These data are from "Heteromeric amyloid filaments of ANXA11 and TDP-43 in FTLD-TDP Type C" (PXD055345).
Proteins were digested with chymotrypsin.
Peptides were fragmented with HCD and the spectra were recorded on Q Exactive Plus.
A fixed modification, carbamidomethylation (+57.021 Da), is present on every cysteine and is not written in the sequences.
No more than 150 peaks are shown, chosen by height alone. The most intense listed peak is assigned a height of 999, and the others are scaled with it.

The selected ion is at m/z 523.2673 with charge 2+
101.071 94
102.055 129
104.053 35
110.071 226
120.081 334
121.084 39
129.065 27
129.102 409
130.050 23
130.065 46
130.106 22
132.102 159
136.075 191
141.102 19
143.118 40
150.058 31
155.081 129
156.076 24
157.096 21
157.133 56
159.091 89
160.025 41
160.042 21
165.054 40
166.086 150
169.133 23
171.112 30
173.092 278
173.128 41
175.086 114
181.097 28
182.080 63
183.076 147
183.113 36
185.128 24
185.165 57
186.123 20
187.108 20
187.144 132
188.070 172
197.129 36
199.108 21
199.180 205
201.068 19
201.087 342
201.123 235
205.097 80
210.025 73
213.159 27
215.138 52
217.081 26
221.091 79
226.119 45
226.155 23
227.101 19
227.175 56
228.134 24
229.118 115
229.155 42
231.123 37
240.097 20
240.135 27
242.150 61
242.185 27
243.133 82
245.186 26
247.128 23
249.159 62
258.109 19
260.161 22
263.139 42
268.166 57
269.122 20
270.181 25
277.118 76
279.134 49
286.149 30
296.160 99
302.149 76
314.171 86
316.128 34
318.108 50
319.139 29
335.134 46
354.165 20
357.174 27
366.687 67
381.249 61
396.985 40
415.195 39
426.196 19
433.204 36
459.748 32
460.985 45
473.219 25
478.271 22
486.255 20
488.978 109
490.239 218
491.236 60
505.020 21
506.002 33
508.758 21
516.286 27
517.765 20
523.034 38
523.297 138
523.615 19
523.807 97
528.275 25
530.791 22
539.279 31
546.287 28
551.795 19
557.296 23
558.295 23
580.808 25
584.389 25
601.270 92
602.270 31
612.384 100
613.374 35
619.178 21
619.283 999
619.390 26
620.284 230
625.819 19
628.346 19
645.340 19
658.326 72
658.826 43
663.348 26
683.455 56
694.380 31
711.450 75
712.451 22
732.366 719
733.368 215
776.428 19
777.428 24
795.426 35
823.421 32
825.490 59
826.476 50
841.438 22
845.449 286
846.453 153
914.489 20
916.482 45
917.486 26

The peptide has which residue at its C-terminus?
Tryptophan (W)

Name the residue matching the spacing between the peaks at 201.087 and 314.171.
It works out to 113.084, which fits leucine or isoleucine (L/I) (residue mass 113.084).

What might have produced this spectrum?
EALIEREW
Match confidence: secure

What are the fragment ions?
205.10 y_1 | 490.24 y_3 | 619.28 y_4 | 732.37 y_5 | 366.69 y_5 2+ | 845.45 y_6 | 916.48 y_7 | 201.09 b_2 | 314.17 b_3 | 841.44 b_7 | 316.13 y_2-H2O | 601.27 y_4-H2O | 183.08 b_2-H2O | 296.16 b_3-H2O | 694.38 b_6-H2O | 102.06 a_1 | 173.09 a_2 | 157.13 int AL-CO | 185.13 int AL | 199.18 int LI-CO | 215.14 int IE-CO | 227.18 int LI | 243.13 int IE | 286.15 int ER | 415.20 int ERE | 528.28 int IERE | 159.09 Imm-W | 602.27 y_4-H2O 13C | 620.28 y_4 13C | 733.37 y_5 13C | 846.45 y_6 13C | 917.49 y_7 13C

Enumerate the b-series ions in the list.
b2, b3 and b7.